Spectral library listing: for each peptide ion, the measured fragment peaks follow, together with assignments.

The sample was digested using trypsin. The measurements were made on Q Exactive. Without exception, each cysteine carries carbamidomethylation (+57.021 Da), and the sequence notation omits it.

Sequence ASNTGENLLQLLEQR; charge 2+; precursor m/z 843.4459
1427.605 : 9
1414.754 : 15
1413.773 : 18 "y12"
1312.716 : 75 "y11"
1256.685 : 32 "y10 13C"
1255.686 : 23 "y10"
1173.557 : 8
1126.652 : 61 "y9"
1012.612 : 32 "y8"
899.525 : 100 "y7"
882.434 : 7 "b9-H2O"
801.360 : 6
787.460 : 30
786.440 : 95 "y6"
769.426 : 7
768.428 : 6 "y6-H2O"
752.323 : 6
742.331 : 6
735.292 : 7
658.383 : 69 "y5"
545.301 : 60 "y4"
442.157 : 7
432.218 : 55 "y3"
374.164 : 19 "b4"
356.156 : 6 "b4-H2O"
303.176 : 54 "y2"
286.149 : 6 "y2-NH3"
273.117 : 6 "b3"
247.110 : 32
242.148 : 8 "LQ internal"
233.162 : 7
228.133 : 9 "NL internal"
216.097 : 25 "NT internal"
199.180 : 7
188.101 : 7 "NT-CO internal"
183.148 : 8
183.112 : 7
175.118 : 31 "y1"
159.090 : 6
159.075 : 6 "b2"
Reliability: confident, 99%